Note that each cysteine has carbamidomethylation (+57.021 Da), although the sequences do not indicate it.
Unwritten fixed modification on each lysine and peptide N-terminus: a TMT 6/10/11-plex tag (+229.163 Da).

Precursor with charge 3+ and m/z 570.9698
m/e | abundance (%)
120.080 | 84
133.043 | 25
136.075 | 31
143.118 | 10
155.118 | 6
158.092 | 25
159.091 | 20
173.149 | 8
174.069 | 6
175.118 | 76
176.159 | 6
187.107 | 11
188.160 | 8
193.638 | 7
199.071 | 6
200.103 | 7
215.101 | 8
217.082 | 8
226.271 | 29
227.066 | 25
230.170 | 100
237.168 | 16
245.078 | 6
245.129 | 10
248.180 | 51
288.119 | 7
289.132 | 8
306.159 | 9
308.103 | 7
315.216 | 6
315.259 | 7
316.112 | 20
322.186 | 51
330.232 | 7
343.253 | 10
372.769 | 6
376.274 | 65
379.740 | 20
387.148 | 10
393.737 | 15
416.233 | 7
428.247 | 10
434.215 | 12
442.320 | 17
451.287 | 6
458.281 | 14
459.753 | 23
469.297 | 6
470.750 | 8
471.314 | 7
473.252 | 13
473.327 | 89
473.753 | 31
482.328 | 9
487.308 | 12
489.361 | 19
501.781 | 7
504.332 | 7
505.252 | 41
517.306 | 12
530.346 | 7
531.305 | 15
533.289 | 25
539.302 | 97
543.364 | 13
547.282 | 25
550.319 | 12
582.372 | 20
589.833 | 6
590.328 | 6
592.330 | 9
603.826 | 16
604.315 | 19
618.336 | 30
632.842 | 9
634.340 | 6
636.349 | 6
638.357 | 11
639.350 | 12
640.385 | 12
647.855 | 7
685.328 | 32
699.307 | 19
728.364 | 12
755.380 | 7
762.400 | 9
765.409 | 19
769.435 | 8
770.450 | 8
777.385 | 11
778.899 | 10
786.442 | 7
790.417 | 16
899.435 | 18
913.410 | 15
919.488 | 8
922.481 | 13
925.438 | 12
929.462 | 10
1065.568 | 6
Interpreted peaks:
  175.118 y1
  306.159 y2
  434.215 y3
  505.252 y4
  618.336 y5
  765.409 y6
  925.438 y7
  193.638 b1++
  393.737 b5++
  473.753 b6++
  547.282 b7++
  603.826 b8++
  639.350 b9++
  158.092 y1-NH3
  289.132 y2-NH3
  482.328 b2-NH3
  769.435 b5-NH3
  929.462 b6-NH3
  288.119 int GTE
  120.080 imm(F)
  133.043 imm(C(cam))
  230.170 intact tag
Proposed sequence: RLGTECFLAQMR (confidence 99%)
Modified residues: only the fixed ones
Molecular formula: C70[13C]4H124N21[15N]O20S2
Calculated monoisotopic mass: 1709.8908 Da
Precursor error: -1.9 ppm
Intensity explained: 32%
Protein match: Centromere/kinetochore protein zw10 homolog (ZW10, O43264)
Location: 583-594
Species: Homo sapiens
Measured neutral mass: 1709.888 Da
Residues the ladder does not order: L2-E5

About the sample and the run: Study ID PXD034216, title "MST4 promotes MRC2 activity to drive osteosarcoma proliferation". In terms of species, the sample is from Homo sapiens. Sample conditions: strain: SaOS-2; material: osteosarcoma cells; tmt mix: MST4 overexpression and empty vector control, three replicates each. Proteins were digested with trypsin. Instrument and fragmentation method: Orbitrap Fusion, HCD.